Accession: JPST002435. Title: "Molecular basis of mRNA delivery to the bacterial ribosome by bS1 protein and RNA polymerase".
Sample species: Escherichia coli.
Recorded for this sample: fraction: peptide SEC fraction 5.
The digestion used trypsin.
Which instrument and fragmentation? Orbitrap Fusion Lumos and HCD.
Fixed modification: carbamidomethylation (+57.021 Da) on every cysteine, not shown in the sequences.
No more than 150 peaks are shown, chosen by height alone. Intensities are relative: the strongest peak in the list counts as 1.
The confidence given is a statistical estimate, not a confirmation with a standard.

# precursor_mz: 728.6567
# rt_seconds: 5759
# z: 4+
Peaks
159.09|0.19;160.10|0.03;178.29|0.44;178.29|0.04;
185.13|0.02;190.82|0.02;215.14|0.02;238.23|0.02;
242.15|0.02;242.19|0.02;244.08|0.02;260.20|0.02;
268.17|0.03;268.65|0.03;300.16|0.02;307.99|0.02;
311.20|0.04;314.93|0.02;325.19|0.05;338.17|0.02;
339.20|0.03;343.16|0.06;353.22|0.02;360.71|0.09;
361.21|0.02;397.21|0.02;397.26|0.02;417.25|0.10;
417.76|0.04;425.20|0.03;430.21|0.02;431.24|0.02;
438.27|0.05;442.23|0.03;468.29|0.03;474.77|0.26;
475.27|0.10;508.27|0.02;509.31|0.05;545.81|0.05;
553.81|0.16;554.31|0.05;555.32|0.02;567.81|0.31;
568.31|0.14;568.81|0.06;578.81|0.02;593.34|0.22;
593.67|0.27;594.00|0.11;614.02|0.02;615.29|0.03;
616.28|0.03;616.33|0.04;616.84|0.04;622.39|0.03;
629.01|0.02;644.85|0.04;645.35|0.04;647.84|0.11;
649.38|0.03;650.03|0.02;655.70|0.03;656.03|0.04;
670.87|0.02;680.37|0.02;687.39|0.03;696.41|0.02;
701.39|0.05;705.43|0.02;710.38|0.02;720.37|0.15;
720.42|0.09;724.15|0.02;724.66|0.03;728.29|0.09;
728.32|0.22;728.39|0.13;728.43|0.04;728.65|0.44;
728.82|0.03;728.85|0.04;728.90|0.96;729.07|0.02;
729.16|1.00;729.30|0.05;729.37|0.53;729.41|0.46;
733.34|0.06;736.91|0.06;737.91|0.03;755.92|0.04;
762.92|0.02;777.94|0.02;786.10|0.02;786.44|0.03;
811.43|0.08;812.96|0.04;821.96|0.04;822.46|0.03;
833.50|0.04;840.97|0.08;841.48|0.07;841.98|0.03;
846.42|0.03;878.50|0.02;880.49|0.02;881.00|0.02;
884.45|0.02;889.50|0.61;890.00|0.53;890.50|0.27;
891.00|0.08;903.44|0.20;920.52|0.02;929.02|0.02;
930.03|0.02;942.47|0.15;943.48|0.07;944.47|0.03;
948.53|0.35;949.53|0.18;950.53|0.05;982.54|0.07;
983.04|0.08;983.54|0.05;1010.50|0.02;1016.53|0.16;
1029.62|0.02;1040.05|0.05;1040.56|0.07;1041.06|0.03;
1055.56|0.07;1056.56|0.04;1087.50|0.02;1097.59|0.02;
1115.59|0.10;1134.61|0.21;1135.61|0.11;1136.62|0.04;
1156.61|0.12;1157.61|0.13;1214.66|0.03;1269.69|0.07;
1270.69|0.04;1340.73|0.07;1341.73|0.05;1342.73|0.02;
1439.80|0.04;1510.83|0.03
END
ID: LRHELALDWPGIAVALTLMDDIAHLK
Assignment confidence: 99%
PTMs: none
Matched intensity: 72%
Species: Escherichia coli
Neutral mass: 2910.598 Da
Order not shown by the fragments: L1-E4, D21-I22, L25-K26
Peak assignments: y2 260.20, y3 397.26, y4 468.29, y6 696.41, y7 811.43, y8 942.47, y9 1055.56, y10 1156.61, y10++ 578.81, y11 1269.69, y12 1340.73, y12++ 670.87, y13 1439.80, y14 1510.83, y14++ 755.92, y16++ 840.97, y17++ 889.50, y17+++ 593.34, y18++ 982.54, y19++ 1040.05, b4++ 268.65, b5 649.38, b5++ 325.19, b6 720.42, b6++ 360.71, b7 833.50, b7++ 417.25, b8 948.53, b8++ 474.77, b9 1134.61, b9++ 567.81, b10++ 616.33, b11++ 644.85, b12++ 701.39, b13++ 736.91, b14++ 786.44, b15++ 821.96, b16++ 878.50, b17++ 929.02, y2-H2O 242.19, y17-H2O++ 880.49, b17-NH3++ 920.52, b21-NH3++ 1157.61, p-H2O++++ 724.15, p++++ 728.65, int(LA) 185.13, int(LT) 215.14, int(GIA) 242.15, int(PGI) 268.17, int(ALD) 300.16, int(PGIA) 339.20, int(PGIAV) 438.27, int(PGIAVA) 509.31, immonium W 159.09, immonium W M+1 160.10, b6++ M+1 361.21, b7++ M+1 417.76, b8++ M+1 475.27, b9++ M+1 568.31, b9++ M+2 568.81, y17+++ M+1 593.67, y17+++ M+2 594.00, b10++ M+1 616.84, b11++ M+1 645.35, p++++ M+1 728.90, p++++ M+2 729.16, p++++ M+3 729.41, b15++ M+1 822.46, y16++ M+1 841.48, y16++ M+2 841.98, y17-H2O++ M+1 881.00, y17++ M+1 890.00, y17++ M+2 890.50, y17++ M+3 891.00, y8 M+1 943.48, b8 M+1 949.53, b8 M+2 950.53, y18++ M+1 983.04, y18++ M+2 983.54, y19++ M+1 1040.56, y19++ M+2 1041.06, y9 M+1 1056.56, b9 M+1 1135.61, b9 M+2 1136.62, y11 M+1 1270.69, y12 M+1 1341.73, y12 M+2 1342.73